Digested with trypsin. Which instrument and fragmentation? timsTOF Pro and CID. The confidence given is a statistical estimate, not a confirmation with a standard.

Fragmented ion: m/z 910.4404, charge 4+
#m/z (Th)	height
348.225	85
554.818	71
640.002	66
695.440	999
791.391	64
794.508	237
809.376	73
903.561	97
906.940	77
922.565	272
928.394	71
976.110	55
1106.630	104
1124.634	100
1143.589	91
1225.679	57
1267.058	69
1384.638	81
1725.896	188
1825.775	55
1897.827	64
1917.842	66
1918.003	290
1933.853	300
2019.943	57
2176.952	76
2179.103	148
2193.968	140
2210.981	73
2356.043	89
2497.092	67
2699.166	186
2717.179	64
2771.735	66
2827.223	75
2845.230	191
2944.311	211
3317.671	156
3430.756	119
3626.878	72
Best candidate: LSYGGVDVSDKFDYAWNPYYGTW[Dioxidation]QVPGIALPK
Probability: 20%
Alternatives: LSYGGVDVSDKFDYAW[Dioxidation]NPYYGTWQVPGIALPK (15%)
Assigned peaks (top candidate): 348.225: y7++ | 695.440: y7 | 791.391: b8 | 794.508: y8 | 809.376: b15++ | 922.565: y9 | 1917.842: b17 | 2699.166: b23-H2O | 2717.179: b23 | 2827.223: b24-H2O | 2845.230: b24 | 2944.311: b25